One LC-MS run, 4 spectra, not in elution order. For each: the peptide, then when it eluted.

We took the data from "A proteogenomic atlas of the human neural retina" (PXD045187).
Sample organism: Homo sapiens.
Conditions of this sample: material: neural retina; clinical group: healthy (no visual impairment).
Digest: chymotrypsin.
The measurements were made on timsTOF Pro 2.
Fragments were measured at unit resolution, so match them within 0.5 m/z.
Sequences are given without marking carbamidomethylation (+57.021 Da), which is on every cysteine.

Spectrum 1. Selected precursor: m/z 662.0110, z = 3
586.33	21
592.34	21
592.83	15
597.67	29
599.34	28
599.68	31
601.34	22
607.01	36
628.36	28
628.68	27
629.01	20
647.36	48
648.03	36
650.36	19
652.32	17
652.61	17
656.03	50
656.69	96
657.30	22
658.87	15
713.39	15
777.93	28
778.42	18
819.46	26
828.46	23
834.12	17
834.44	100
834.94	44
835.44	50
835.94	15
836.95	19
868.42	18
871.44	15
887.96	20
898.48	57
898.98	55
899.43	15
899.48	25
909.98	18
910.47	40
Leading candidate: TSKNQIERLTRPGSSYF
Probability correct: 99%
Assigned peaks: b10++ (586.33), y10++ (592.34), y15+++ (599.68), y6+ (657.30), y12++ or b12++ (713.39), b15++ (828.46), y14++ (834.44), y15++ (898.48), b16++ (910.47)
RT: 21.4 min

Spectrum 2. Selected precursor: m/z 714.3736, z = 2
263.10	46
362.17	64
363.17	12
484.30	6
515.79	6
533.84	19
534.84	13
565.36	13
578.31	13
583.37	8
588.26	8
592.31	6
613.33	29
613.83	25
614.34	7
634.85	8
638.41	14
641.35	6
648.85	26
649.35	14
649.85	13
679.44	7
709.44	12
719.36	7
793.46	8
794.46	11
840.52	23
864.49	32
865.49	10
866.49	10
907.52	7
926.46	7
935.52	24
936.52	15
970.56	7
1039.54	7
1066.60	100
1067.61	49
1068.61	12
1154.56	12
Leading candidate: DM[+15.9949]VPEPKIIDAAL
Probability correct: 99%
Assigned peaks: b2+ (263.10), b3+ (362.17), b3+ iso1 (363.17), y5-H2O+ (484.30), y10++ (533.84), y11++ (583.37), b5+ (588.26), b11++ (613.33), b12++ (648.85), y8+ (840.52), b8+ (926.46), b9+ (1039.54), y10+ (1066.60), y10+ iso1 (1067.61), b10+ (1154.56)
RT: 32.9 min

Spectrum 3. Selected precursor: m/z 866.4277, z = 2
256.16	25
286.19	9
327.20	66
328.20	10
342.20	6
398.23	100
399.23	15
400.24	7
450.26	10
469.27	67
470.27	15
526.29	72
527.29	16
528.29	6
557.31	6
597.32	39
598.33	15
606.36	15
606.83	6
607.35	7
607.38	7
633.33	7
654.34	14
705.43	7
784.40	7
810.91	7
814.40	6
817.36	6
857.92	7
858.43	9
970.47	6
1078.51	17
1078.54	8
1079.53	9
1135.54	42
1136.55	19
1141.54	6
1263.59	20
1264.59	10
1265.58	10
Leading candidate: [+42.0106]-AAAAAAGAGPEM[+15.9949]VRGQVF
Probability correct: 99%
Assigned peaks: b3+ (256.16), b4+ (327.20), b5+ (398.23), b5+ iso1 (399.23), y4+ (450.26), b6+ (469.27), b6+ iso1 (470.27), b7+ (526.29), b7+ iso1 (527.29), b8+ (597.32), b8+ iso1 (598.33), y5+ (606.36), b9+ (654.34), y6+ (705.43), y9+ (1078.51), y10+ (1135.54), y10+ iso1 (1136.55), y12+ (1263.59), b14-NH3+ (1265.58)
RT: 30.0 min

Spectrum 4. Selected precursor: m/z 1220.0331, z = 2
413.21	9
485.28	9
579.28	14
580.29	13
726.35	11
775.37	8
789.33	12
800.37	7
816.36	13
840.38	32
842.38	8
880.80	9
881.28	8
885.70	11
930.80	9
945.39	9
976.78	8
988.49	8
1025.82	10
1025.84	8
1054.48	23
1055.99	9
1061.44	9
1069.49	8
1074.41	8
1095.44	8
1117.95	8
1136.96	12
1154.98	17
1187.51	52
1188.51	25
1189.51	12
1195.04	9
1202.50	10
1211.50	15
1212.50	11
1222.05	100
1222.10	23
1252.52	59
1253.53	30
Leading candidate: DSEPKCVEELPEWNFDGSSTL
Probability correct: 99%
Assigned peaks: y6+ (579.28), y7+ (726.35), b13++ (800.37), b7+ (816.36), y8+ (840.38), b8+ (945.39), b16++ (988.49), y18++ (1054.48), b9+ (1074.41), b10+ (1187.51), b10+ iso1 (1188.51), y11+ (1252.52), y11+ iso1 (1253.53)
RT: 38.6 min